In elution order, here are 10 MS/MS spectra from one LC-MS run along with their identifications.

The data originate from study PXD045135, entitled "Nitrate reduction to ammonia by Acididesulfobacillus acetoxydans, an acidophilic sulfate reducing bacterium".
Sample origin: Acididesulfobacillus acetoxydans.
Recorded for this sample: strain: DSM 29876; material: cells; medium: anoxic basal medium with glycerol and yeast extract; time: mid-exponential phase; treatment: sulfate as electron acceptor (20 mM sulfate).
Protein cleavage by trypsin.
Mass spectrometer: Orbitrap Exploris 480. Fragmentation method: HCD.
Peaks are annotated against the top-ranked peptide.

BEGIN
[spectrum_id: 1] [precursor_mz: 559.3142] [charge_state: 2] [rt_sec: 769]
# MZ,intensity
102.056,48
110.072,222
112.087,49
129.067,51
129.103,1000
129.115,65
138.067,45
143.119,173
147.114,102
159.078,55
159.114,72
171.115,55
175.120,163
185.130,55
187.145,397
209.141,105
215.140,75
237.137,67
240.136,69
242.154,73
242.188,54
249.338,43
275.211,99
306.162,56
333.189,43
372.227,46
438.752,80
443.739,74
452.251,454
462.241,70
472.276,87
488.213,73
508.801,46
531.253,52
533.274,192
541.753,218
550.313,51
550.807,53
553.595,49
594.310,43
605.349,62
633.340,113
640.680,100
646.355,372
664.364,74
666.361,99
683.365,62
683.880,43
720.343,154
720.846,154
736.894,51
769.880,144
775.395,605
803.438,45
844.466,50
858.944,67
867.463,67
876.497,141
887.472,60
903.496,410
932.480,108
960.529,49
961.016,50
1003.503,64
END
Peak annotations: y1 +R 175.120, y3 +AS 333.189, y5 +AE 533.274, y6 +L 646.355, y7 +E 775.395, y8 +K 903.496, y8^2 452.251, b2 +TL 215.140, b4 +KE 472.276, y8-NH3^2 443.739, a2 187.145, precursor-H2O^2 550.313, precursor-NH3^2 550.807, Imm-E 102.056, Imm-R-NH3 112.087, Imm-R 129.115
Assignment: TLKELAEASR
Confidence in the match: 90%
Chemical formula: C47H84N14O17; Share of listed intensity explained: 39%; Bonds covered: 6 of 9

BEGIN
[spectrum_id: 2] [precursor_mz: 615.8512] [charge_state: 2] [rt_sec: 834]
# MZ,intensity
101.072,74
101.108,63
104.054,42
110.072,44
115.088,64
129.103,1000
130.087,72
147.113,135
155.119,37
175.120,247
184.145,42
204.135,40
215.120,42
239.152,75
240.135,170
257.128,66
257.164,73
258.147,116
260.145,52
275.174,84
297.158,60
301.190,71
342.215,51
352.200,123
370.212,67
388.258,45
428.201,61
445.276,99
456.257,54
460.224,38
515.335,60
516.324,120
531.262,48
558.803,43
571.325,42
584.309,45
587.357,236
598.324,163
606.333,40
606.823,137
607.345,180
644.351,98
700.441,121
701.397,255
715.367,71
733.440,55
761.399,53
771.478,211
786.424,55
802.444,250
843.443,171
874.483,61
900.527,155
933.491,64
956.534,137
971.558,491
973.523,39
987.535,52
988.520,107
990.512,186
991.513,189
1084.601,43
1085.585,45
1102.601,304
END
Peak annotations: y1 +K 147.113, y2 +Q 275.174, y3 +I 388.258, y4 +G 445.276, y5 +A 516.324, y6 +A 587.357, y7 +I 700.441, y8 +A 771.478, y9 +E 900.527, y10 +A 971.558, y11 +M 1102.601, b2 +KM 260.145, b4 +AE 460.224, b5 +A 531.262, b6 +I 644.351, b8 +AA 786.424, b9 +G 843.443, b10 +I 956.534, b11 +Q 1084.601, y1-H2O 129.103, y1-NH3 130.087, y2-H2O 257.164, y2-NH3 258.147, y7-NH3^2 342.215, y11-NH3 1085.585, a1 101.108, precursor-NH3^2 607.345, internal AGIQ 370.212, Imm-Q 101.072, Imm-M 104.054
Assignment: KMAEAIAAGIQK
Confidence in the match: 99%
Chemical formula: C53H95N15O16S; Share of listed intensity explained: 59%; Bonds covered: 11 of 11

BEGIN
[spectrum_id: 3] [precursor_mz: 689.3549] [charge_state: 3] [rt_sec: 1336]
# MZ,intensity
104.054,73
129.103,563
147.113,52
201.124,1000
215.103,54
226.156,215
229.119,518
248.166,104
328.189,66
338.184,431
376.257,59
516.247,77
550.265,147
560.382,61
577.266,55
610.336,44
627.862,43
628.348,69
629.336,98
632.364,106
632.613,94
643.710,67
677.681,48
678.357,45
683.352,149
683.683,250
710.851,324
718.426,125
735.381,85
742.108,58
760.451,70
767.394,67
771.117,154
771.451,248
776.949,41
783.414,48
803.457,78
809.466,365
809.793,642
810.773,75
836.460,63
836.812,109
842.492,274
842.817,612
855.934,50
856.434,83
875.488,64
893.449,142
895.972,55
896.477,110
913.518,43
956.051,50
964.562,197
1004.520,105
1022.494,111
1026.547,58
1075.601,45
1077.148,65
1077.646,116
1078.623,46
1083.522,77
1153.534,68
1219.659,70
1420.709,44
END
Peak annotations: y2 +YR 338.184, y4 +PD 550.265, y5 +K 678.357, y6 +G 735.381, y8 +GT 893.449, y9 +E 1022.494, y10 +M 1153.534, y10^2 577.266, y13^2 +PGI 710.851, y14^2 +I 767.394, y16^2 +KE 895.972, b8 913.518, b4-NH3 516.247, b5-H2O 628.348, b5-NH3 629.336, b7-NH3 783.414, b9-H2O 1026.547, b16-H2O^2 855.934, b16-NH3^2 856.434, precursor-H2O^3 683.352, precursor-NH3^3 683.683, Imm-M 104.054, y16^2+i 896.477
Assignment: QFKEIPGIMEGTGKPDYR
Confidence in the match: 99%
Chemical formula: C92H144N24O28S; Share of listed intensity explained: 28%; Bonds covered: 10 of 17

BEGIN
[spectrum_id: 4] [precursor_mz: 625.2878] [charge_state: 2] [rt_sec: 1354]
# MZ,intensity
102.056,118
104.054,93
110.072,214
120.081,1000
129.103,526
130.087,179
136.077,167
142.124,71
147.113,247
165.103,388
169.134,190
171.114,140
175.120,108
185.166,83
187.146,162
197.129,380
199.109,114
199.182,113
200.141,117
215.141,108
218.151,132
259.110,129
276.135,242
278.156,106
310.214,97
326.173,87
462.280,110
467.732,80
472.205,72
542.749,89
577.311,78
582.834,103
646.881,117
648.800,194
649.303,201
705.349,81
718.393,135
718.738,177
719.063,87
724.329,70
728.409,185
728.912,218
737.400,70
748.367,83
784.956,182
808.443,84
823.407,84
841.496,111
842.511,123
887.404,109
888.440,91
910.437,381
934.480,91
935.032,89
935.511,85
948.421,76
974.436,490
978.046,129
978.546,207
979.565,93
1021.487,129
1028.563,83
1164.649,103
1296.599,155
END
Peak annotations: y1 +K 147.113, y2 +M 278.156, y4 +AL 462.280, y5 +D 577.311, y6 +M(ox) 724.329, y7 +Y 887.404, y8 +S 974.436, b2 +FQ 276.135, y1-H2O 129.103, y1-NH3 130.087, y7-CH4SO 823.407, y8-CH4SO 910.437, y9-H2O^2 542.749, b2-NH3 259.110, Imm-M 104.054, Imm-F 120.081, Imm-Y 136.077
Assignment: FQSYM(ox)DALMK
Confidence in the match: 99%
Chemical formula: C55H84N12O17S2; Share of listed intensity explained: 40%; Bonds covered: 7 of 9

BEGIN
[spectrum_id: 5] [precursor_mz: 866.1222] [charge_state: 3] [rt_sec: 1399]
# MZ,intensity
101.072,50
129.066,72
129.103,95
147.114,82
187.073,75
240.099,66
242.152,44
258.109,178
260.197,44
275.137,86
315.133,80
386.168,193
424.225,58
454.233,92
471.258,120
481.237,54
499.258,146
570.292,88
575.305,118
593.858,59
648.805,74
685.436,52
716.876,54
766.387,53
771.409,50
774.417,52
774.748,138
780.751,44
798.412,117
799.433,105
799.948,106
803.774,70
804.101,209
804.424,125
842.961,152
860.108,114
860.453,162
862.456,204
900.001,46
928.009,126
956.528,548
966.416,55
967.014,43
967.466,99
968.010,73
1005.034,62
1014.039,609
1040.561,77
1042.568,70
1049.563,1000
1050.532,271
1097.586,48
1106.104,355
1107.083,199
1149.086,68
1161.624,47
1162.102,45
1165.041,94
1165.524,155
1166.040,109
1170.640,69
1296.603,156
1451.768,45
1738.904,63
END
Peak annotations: y1 +K 147.114, y2 +L 260.197, y7 685.436, y15^2 799.433, y16^2 +S 842.961, y18^2 +GL 928.009, y19^2 +G 956.528, y20^2 +D 1014.039, y21^2 +A 1049.563, y22^2 +L 1106.104, b2 +AG 129.066, b3 +E 258.109, b4 +Q 386.168, b5 +L 499.258, b6 +A 570.292, y1-H2O 129.103, y10-NH3 1040.561, y20-H2O^2 1005.034, y22-NH3^2 1097.586, y23-NH3^2 1161.624, b3-H2O 240.099, b5-H2O 481.237, a2 101.072, a5 471.258, precursor-H2O^3 860.108, precursor-NH3^3 860.453, internal GE 187.073, internal QL 242.152, internal GEQ 315.133
Assignment: AGEQLADGGLSPMVGRDEKGPTAVLK
Confidence in the match: 90%
Chemical formula: C110H186N32O38S; Share of listed intensity explained: 59%; Bonds covered: 12 of 25

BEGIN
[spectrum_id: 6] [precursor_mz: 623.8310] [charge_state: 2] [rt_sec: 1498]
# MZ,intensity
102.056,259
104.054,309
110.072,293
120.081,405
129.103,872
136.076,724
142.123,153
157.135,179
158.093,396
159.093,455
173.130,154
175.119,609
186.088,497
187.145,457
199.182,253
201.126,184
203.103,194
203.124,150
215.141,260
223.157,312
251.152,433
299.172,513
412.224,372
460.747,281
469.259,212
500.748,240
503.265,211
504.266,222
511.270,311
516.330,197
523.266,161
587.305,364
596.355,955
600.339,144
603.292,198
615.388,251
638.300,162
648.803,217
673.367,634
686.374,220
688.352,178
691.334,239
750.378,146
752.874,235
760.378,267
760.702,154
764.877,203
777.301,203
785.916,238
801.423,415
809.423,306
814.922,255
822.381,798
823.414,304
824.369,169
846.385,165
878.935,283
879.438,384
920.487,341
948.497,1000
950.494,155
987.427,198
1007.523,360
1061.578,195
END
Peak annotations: y1 +R 175.119, y5 503.265, y7 +GI 673.367, y8 +Q 801.423, y9 +F 948.497, y10 +I 1061.578, b2 +NA 186.088, b3 +I 299.172, a2 158.093, Imm-E 102.056, Imm-F 120.081
Assignment: NAIFQGIAAGER
Confidence in the match: 99%
Chemical formula: C54H87N17O17; Share of listed intensity explained: 25%; Bonds covered: 6 of 11

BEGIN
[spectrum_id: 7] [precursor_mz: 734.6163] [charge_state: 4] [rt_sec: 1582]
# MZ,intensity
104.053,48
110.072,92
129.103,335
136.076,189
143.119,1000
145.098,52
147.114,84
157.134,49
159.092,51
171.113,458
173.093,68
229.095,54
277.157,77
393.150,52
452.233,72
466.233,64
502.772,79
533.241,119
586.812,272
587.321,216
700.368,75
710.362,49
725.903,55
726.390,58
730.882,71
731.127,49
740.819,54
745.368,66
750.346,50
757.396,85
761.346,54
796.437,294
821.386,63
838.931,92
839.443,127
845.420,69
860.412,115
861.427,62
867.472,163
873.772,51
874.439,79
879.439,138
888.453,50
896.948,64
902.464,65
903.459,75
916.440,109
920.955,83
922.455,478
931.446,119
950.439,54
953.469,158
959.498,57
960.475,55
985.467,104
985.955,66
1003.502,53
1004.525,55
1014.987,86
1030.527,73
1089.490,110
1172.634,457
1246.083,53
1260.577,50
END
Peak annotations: y1 +K 147.114, y7 796.437, y8 +A 867.472, y9 +H 1004.525, y9^2 502.772, y11 +PA 1172.634, y11^2 586.812, y13^2 +NL 700.368, y14^2 +N 757.396, y15^2 +Y 838.931, y17^2 +ND 953.469, y23^3 879.439, y24^3 +E 922.455, b2 +AV 171.113, b7 745.368, b8 +W 931.446, b8^2 466.233, b9 +V 1030.527, y1-H2O 129.103, a2 143.119, a8 903.459, internal NN 229.095, Imm-M 104.053, Imm-H 110.072, Imm-Y 136.076, Imm-W 159.092
Assignment: AVETGRMWVNDYNNLPAHAPFGGYKK
Confidence in the match: 99%
Chemical formula: C133H195N37O37S; Share of listed intensity explained: 65%; Bonds covered: 13 of 25

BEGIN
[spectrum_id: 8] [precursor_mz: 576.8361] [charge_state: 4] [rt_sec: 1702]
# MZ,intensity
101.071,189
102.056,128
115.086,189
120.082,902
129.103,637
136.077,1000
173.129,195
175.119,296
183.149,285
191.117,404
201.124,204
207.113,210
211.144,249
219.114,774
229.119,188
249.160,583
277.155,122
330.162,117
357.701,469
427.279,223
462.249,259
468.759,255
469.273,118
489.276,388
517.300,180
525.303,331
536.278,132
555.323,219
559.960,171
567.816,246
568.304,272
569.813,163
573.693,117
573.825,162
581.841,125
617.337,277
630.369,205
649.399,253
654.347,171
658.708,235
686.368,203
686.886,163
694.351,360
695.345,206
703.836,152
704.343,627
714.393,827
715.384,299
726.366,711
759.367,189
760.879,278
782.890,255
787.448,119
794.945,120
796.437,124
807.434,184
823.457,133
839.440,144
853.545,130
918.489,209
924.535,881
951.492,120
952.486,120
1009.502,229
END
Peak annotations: y1 +R 175.119, y5 489.276, y6 +Q 617.337, y7 +P 714.393, y7^2 357.701, y9 +PL 924.535, b2 +FA 219.114, b15-NH3^2 787.448, a2 191.117, internal PLEKDA 654.347, Imm-Q 101.071, Imm-E 102.056, Imm-F 120.082
Assignment: FALPLEKDAPGKIPLPQGVSAR
Confidence in the match: 90%
Chemical formula: C106H174N28O29; Share of listed intensity explained: 32%; Bonds covered: 6 of 21

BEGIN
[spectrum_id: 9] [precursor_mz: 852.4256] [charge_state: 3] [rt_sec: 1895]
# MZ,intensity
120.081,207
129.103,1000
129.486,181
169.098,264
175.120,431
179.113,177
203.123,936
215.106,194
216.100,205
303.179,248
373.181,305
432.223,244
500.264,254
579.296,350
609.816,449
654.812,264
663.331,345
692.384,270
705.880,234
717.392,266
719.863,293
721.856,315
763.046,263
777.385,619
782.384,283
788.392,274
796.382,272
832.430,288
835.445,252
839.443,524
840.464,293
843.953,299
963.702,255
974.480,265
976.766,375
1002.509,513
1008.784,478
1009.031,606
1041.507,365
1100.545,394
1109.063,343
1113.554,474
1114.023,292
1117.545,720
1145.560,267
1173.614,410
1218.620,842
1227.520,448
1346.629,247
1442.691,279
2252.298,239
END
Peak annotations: y1 +R 175.120, y2 +Q 303.179, y3 +E 432.223, y4 +F 579.296, y5 +L 692.384, y6 +F 839.443, y7 +Y 1002.509, y8 +D 1117.545, y11 +PDI 1442.691, y11^2 721.856, b8^2 500.264, b9 +N 1113.554, b11^2 +PD 663.331, b12^2 +I 719.863, b13^2 +D 777.385, b11-NH3^2 654.812, Imm-F 120.081
Assignment: LVREDKEENPDIDYFLFEQR
Confidence in the match: 99%
Chemical formula: C114H171N29O38; Share of listed intensity explained: 34%; Bonds covered: 11 of 19

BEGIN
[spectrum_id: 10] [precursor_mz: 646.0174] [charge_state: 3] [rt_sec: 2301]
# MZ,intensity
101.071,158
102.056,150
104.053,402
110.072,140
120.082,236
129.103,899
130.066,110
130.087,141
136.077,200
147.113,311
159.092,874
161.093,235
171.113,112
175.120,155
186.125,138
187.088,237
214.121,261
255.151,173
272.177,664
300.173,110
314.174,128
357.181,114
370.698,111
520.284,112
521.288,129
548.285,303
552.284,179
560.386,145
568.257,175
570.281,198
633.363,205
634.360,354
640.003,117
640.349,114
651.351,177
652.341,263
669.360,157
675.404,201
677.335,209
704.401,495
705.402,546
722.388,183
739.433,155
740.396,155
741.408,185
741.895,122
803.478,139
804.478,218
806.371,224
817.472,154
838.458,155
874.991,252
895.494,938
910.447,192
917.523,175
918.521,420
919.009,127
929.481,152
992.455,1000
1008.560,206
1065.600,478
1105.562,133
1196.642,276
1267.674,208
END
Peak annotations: y1 +K 147.113, y5 560.386, y6 +D 675.404, y7 +Y 838.458, y8 +G 895.494, y10 +GL 1065.600, y11 +M 1196.642, y12 +A 1267.674, b3 +QDL 357.181, b6 +VNV 669.360, b7 +A 740.396, y1-H2O 129.103, y1-NH3 130.087, y5-NH3^2 272.177, b5-H2O 552.284, b6-H2O 651.351, b6-NH3 652.341, b7-H2O 722.388, b9-H2O 910.447, a1 101.071, precursor-H2O^3 640.003, Imm-M 104.053, Imm-Y 136.077
Assignment: QDLVNVAMGLGYDTLKAK
Confidence in the match: 99%
Chemical formula: C85H142N22O27S; Share of listed intensity explained: 41%; Bonds covered: 9 of 17
Another precursor seems to contribute: EGWNVALEMLK/2 at m/z 645.34, with y4 520.284, y5 633.363, y6 704.401, y7 803.478, y8 917.523